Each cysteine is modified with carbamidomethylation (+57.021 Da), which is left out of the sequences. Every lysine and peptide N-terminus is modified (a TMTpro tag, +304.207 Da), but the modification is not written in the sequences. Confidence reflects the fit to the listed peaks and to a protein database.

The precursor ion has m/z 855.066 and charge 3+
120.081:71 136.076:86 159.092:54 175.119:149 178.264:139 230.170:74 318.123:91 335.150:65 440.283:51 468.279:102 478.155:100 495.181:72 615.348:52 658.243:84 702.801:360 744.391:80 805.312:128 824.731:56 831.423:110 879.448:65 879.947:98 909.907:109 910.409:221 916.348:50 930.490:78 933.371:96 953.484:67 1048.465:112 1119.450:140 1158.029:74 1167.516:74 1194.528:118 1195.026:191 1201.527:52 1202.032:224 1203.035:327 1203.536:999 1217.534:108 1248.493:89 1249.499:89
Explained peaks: y9++ 702.80 | y13++ isotope 910.41 | y1 175.12 | y7 1119.45 | y5 805.31 | b4 831.42 | y13++ 909.91 | b1 468.28 | y3-NH3 478.16 | b11++ isotope 879.95 | y6 933.37 | y2-NH3 318.12 | y8 isotope 1249.50 | y8 1248.49 | imm Y 136.08 | y4 658.24 | b3 744.39 | b5 930.49 | y3 495.18 | imm F 120.08 | y2 335.15 | b11++ 879.45 | imm W 159.09 | b2 615.35 | a1 440.28 | y6-NH3 916.35
Hits:
- YFESVLDREWQFYCCR via the M+1 peak: 90%
Mods: only the fixed ones
Calculated mass: 2561.1792 Da
Matched intensity: 51%

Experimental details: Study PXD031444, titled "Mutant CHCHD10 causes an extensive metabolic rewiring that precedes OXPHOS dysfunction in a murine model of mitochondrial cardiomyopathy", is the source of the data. The analysed material came from Mus musculus. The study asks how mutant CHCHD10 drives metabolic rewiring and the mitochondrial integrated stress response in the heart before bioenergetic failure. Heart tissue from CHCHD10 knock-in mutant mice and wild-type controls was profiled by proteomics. Recorded for this sample: material: heart. Cleaved with trypsin. The mass spectrometer used was Orbitrap Fusion Lumos, with HCD as the fragmentation method.